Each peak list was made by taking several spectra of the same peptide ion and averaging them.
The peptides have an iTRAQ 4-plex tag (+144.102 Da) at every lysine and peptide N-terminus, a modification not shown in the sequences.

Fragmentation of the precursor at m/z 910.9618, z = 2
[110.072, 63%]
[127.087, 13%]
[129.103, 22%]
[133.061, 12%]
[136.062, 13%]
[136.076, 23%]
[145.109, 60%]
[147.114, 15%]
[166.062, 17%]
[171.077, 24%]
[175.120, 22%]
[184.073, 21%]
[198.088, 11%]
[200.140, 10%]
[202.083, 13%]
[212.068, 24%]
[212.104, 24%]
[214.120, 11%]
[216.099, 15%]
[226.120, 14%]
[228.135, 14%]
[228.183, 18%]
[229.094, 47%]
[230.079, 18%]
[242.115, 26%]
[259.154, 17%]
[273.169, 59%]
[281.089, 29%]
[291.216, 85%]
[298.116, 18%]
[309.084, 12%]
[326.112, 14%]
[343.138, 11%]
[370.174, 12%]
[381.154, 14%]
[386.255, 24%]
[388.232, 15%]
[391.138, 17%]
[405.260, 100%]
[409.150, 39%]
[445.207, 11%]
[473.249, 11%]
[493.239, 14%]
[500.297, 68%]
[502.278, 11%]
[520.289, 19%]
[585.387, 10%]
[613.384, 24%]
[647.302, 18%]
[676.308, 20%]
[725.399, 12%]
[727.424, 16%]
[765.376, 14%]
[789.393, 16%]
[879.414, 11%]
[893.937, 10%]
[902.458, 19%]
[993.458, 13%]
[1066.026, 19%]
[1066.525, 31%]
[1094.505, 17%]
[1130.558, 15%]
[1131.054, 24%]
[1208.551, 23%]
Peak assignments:
145.11,tag ion
273.17,b1
291.22,y1
343.14,internal NNN
386.26,b2
388.23,y2-NH3
405.26,y2
500.30,b3
502.28,y3-H2O
520.29,y3
585.39,a4
613.38,b4
727.42,b5
765.38,y5
879.41,y6
902.46,p-NH3^2
993.46,y7
1094.51,y8
1208.55,y9
Peptide: QININTNNNMDNK - confident
Chemical formula: C68[13C]6H125N23[15N]2O26S; Calculated mass: 1819.9090 Da; Explained intensity: 41%; Bond coverage: 11 of 12; Residues the ladder does not order: N9-M10

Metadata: organism=Plasmodium falciparum. Fragmentation technique: HCD.